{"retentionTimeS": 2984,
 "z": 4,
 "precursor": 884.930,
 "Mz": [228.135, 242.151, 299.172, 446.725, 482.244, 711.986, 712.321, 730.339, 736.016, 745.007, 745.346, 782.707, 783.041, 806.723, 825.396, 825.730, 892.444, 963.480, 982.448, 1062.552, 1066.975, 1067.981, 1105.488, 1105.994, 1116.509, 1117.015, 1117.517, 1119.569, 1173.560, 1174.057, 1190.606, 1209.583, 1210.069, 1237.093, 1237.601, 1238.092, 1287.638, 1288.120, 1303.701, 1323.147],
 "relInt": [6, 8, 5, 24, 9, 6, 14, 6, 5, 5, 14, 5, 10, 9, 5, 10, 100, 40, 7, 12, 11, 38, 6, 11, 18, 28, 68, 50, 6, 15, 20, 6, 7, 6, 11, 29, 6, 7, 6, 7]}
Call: (carb)-LESLSAESHRPPGNC(cam)GEVNGVIAGVAPSVEAFDK (60%); or something else (40%)
Peak identities: 228.135 int AGV; 242.151 int IAG; 299.172 int AGVA; 446.725 y8++; 482.244 y9++; 712.321 b20+++; 745.346 b21+++; 783.041 b22+++; 806.723 b23+++; 825.730 b24+++; 892.444 y8; 963.480 y9; 982.448 b18++; 1062.552 y10; 1067.981 b20++; 1117.517 b21++; 1119.569 y11; 1174.057 b22++; 1190.606 y12; 1209.583 b23++; 1238.092 b24++; 1287.638 b25++; 1303.701 y13; 1323.147 b26++

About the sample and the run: organism=Homo sapiens. Protease: trypsin. Method used for fragmentation: HCD.